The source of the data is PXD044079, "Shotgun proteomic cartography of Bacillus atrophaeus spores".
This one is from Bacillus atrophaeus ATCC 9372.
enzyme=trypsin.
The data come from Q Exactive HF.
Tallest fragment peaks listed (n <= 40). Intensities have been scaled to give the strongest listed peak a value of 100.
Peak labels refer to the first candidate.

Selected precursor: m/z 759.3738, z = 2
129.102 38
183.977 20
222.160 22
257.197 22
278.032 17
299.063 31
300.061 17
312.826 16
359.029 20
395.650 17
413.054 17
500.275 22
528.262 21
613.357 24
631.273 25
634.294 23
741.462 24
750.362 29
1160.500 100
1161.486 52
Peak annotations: 257.197 b2, 631.273 y11++, 634.294 y5, 750.362 precursor-H2O++, 1160.500 y10
Rank 1: KKTPNEADEMAQR, 90%
Modifications: none; Molecular formula: C61H104N20O23S; Matched intensity: 36%; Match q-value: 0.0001; Organism: Bacillus atrophaeus; Residues whose order the peaks leave open: P4-D8, E9-R13